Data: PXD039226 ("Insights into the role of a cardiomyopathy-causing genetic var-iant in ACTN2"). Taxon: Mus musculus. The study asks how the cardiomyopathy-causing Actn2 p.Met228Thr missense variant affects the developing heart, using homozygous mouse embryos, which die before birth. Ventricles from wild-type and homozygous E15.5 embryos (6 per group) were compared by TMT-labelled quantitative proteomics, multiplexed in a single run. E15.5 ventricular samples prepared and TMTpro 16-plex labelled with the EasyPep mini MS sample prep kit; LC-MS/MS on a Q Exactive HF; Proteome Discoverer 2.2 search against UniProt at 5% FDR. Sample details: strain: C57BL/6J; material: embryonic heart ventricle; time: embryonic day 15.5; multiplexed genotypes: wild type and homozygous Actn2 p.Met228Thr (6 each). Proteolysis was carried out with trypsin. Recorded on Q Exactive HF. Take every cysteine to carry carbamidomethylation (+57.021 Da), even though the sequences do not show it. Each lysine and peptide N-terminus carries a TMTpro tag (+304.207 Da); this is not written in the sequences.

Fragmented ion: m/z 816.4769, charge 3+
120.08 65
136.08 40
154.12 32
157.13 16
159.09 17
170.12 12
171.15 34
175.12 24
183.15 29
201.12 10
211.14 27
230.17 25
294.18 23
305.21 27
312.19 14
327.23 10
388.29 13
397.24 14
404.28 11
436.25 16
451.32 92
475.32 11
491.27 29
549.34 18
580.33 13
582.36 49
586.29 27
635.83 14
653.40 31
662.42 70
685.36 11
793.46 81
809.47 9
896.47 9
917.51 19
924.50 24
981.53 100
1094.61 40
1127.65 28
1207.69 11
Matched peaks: {"y(1)": 451.32, "y(2)": 582.36, "y(3)": 653.40, "y(5)": 917.51, "y(7)": 1127.65, "b(1)": 436.25, "b(2)": 549.34, "b(3)": 662.42, "b(4)": 793.46, "b(5)": 924.50, "b(6)": 981.53, "b(7)": 1094.61, "b(8)": 1207.69, "internal-LP-CO": 183.15, "internal-LP": 211.14, "internal-PLT-H2O": 294.18, "internal-PLT": 312.19, "imm(Y)": 136.08, "cleaved tag": 305.21}
Assignment: MLLMMGLLLPLTYAMK
Confidence: 99%
Mods: only the fixed ones; Chemical formula: C101[13C]14H197N19[15N]4O25S4; Calculated mass: 2446.4085 Da; Error: +0.2 ppm; Backbone bonds with an ion: 13 of 15; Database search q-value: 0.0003; Protein match: Cytochrome c1, heme protein, mitochondrial (Cyc1, Q9D0M3); Species: Mus musculus; Neutral mass: 2446.409 Da